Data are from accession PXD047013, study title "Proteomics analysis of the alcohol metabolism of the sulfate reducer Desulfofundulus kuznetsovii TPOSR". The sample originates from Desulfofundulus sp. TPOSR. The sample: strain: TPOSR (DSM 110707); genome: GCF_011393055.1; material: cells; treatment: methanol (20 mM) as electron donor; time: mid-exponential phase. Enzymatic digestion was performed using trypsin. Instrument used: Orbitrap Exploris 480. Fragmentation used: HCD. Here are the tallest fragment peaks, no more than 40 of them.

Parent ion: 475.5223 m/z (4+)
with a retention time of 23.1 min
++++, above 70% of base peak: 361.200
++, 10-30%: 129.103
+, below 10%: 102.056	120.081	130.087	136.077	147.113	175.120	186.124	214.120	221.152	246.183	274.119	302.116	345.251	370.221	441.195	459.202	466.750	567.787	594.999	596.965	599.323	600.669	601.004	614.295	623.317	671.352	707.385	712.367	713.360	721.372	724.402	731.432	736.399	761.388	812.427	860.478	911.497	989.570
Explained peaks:
147.113 y(1)
246.183 y(2)
345.251 y(3)
731.432 y(7)
860.478 y(8)
600.669 y(16)+++
214.120 b(2)
370.221 b(3)
713.360 b(6)
812.427 b(7)
911.497 b(8)
721.372 b(13)++
129.103 y(1)-H2O
130.087 y(1)-NH3
707.385 y(13)-NH3++
712.367 b(13)-H2O++
186.124 a(2)
102.056 immonium E
601.004 y(16)+++ iso1
Interpretation: VNRVEDVVKEGDTIVVK
ID confidence: almost certain, 99%
Formula: C82H143N23O28 | Mass error: +6.7 ppm | Intensity explained: 35% | Bond coverage: 12 of 16 | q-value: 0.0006 | Source protein: Polyribonucleotide nucleotidyltransferase (pnp, A0A1M6B5I4) | Residues: 676-692 | Order taken from the database: V4-D6, G11-T13